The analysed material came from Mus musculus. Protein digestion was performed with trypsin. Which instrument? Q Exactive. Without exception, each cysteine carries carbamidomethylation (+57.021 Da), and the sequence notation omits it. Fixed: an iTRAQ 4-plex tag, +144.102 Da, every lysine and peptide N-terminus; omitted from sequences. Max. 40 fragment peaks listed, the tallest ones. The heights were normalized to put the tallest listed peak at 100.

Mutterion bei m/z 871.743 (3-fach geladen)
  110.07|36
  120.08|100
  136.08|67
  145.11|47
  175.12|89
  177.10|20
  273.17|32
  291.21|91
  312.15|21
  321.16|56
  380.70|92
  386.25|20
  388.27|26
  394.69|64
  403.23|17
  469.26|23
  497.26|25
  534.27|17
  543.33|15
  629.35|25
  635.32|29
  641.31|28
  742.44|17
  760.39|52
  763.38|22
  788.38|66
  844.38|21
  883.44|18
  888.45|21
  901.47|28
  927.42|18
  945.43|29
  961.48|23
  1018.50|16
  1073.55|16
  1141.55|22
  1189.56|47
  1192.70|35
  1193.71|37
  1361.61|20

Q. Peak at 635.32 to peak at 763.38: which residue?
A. Subtraction gives 128.06, which matches the residue mass of glutamine (Q) (128.06).

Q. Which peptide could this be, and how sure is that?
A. TNHSGFLFGFGDGGGGPTQTMLDR (99%)

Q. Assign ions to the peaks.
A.
| m/z | ion |
|---|---|
| 175.12 | y1 |
| 403.23 | y3 |
| 534.27 | y4 |
| 635.32 | y5 |
| 763.38 | y6 |
| 961.48 | y8 |
| 1018.50 | y9 |
| 1189.56 | y12 |
| 1361.61 | y14 |
| 497.26 | b3 |
| 641.31 | b5 |
| 321.16 | b5^2+ |
| 788.38 | b6 |
| 394.69 | b6^2+ |
| 901.47 | b7 |
| 312.15 | b5-H2O^2+ |
| 469.26 | a3 |
| 760.39 | a6 |
| 110.07 | H immonium |
| 120.08 | F immonium |
| 145.11 | whole tag |

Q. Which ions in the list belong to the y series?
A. y1, y3, y4, y5, y6, y8, y9, y12 and y14.